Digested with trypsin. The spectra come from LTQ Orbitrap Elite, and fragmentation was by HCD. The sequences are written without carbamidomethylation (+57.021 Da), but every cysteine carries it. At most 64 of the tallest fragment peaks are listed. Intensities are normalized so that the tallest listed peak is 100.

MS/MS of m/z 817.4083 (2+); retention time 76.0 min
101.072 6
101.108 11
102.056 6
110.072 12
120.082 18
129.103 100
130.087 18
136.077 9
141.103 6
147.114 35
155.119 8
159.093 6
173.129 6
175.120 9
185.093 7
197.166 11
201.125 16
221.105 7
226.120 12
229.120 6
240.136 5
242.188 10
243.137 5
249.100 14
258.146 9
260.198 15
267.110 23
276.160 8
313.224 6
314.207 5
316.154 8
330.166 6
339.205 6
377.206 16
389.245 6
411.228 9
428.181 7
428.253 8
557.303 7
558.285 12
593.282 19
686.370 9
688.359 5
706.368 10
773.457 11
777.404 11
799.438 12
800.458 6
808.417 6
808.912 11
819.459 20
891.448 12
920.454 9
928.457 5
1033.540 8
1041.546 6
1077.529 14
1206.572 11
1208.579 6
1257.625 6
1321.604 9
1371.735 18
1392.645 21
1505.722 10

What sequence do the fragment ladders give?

Precursor m/z 817.4083, charge 2+, neutral mass 1632.802 Da.

y series, reading in from the C-terminus, initial value water plus a proton (19.018):
y1 147.114: +128.096 = K
y2 276.160: +129.046 = E
y3 377.206: +101.046 = T
y5 593.282: +216.076 = a gap (could be D + T, or E + S, in either order)
y6 706.368: +113.086 = L/I
y7 777.404: +71.036 = A
y8 891.448: +114.044 = N
y9 1077.529: +186.081 = W
y10 1206.572: +129.043 = E
y11 1321.604: +115.032 = D
y12 1392.645: +71.041 = A
y13 1505.722: +113.077 = L/I
From the end of the y ladder to the whole peptide (MH+): 128.09 = K

b ions: N-terminus first, starting mass one proton (1.007):
b2 242.188: +241.181 = a gap (could be K + L/I, in either order)
b3 313.224: +71.036 = A
b4 428.253: +115.029 = D
b5 557.303: +129.050 = E
b 928.457: +371.154 = a gap of unknown composition
b 1041.546: +113.089 = L/I
b 1257.625: +216.079 = a gap (could be D + T, or E + S, in either order)
MH+ minus water minus the last b ion: 358.17 = a gap of unknown composition

Sequence with mass gaps: KLADEWNAL[216.079]TEK. Leu and Ile weigh the same, so both are written L.

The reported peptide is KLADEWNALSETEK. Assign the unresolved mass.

- SE: calculated 216.075, observed 216.079
The peptide's calculated mass is 1632.800 Da.

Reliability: 99%
Explained peaks:
m/z 129.103: y1-H2O
m/z 147.114: y1
m/z 1392.645: y12
m/z 593.282: y5
m/z 130.087: y1-NH3
m/z 377.206: y3
m/z 1077.529: y9
m/z 891.448: y8
m/z 777.404: y7
m/z 101.108: a1
m/z 1206.572: y10
m/z 706.368: y6
m/z 242.188: b2
m/z 1505.722: y13
m/z 258.146: y2-H2O
m/z 1321.604: y11
m/z 411.228: b4-NH3
m/z 276.160: y2
m/z 428.253: b4
m/z 557.303: b5
m/z 1257.625: b11
m/z 313.224: b3
m/z 102.056: imm. E
m/z 330.166: int(LSE)
m/z 159.093: imm. W
m/z 1041.546: b9
m/z 688.359: y6-H2O
m/z 928.457: b8